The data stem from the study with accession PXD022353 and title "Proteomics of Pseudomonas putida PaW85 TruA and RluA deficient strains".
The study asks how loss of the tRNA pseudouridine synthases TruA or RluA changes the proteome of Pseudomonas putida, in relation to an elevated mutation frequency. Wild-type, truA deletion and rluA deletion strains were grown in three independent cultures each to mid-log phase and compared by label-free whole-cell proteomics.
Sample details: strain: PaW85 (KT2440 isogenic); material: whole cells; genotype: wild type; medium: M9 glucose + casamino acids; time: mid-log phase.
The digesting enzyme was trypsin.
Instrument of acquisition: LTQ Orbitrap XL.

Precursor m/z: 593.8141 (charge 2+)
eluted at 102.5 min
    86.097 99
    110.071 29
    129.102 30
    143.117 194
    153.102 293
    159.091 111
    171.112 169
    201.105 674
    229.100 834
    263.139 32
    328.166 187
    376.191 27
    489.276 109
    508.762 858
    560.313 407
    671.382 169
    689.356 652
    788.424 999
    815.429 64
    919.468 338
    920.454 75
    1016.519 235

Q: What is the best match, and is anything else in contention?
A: VAPMVEAINSR [firm]

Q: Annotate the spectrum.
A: 86.097 L/I immonium, 143.117 a2, 153.102 b2-H2O, 171.112 b2, 201.105 int PM-CO, 229.100 int PM, 328.166 int PMV, 376.191 y3, 489.276 y4, 508.762 y9(2+), 560.313 y5, 689.356 y6, 788.424 y7, 919.468 y8, 1016.519 y9

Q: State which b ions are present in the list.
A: b2.

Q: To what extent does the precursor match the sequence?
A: The calculated value is m/z 593.8161, and the resulting error is -3.3 ppm.

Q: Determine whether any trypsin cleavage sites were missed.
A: No missed sites.